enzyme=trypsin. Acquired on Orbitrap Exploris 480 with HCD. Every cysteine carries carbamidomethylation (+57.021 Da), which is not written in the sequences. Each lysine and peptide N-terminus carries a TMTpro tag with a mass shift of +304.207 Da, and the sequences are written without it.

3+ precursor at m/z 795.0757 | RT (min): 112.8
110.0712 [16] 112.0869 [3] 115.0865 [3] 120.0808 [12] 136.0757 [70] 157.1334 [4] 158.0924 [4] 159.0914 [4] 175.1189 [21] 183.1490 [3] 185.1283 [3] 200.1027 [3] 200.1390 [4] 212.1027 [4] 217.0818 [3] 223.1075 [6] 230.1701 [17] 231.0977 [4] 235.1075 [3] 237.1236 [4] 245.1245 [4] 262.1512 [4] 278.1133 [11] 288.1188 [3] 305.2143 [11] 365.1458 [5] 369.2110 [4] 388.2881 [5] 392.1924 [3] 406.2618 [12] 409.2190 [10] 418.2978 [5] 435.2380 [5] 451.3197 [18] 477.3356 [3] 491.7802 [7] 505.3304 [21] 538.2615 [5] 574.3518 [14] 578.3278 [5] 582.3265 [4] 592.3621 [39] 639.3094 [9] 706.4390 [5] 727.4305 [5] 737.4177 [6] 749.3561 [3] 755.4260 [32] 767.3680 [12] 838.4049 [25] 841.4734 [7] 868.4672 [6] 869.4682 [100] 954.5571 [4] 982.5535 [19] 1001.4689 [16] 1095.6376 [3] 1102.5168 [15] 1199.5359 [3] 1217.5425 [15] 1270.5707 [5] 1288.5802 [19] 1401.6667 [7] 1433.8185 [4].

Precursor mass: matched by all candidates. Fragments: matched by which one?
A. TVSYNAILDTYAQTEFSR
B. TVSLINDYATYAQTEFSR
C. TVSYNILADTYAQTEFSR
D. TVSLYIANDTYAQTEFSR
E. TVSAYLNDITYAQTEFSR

(C)
Count the b and y ions that match: 15 for A, 12 for B, 19 for C, 13 for D and 12 for E.

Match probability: 99%
Annotated peaks: 112.0869 [imm(R-NH3)], 120.0808 [imm(F)], 136.0757 [imm(Y)], 157.1334 [LA-CO internal], 158.0924 [y(1)-NH3], 175.1189 [y(1)], 185.1283 [LA internal], 200.1027 [AQ internal], 217.0818 [DT internal], 231.0977 [TE internal], 235.1075 [YA internal], 245.1245 [y(2)-NH3], 262.1512 [y(2)], 278.1133 [YN internal], 288.1188 [ADT internal], 305.2143 [whole tag], 365.1458 [SYN internal], 392.1924 [y(3)-NH3], 406.2618 [b(1)], 409.2190 [y(3)], 477.3356 [a(2)], 505.3304 [b(2)], 538.2615 [y(4)], 574.3518 [b(3)-H2O], 592.3621 [b(3)], 639.3094 [y(5)], 727.4305 [a(4)], 737.4177 [b(4)-H2O], 749.3561 [y(6)-H2O], 755.4260 [b(4)], 767.3680 [y(6)], 838.4049 [y(7)], 841.4734 [a(5)], 869.4682 [b(5)], 954.5571 [a(6)], 982.5535 [b(6)], 1001.4689 [y(8)], 1095.6376 [b(7)], 1102.5168 [y(9)], 1199.5359 [y(10)-H2O], 1217.5425 [y(10)], 1270.5707 [y(11)-H2O], 1288.5802 [y(11)], 1401.6667 [y(12)]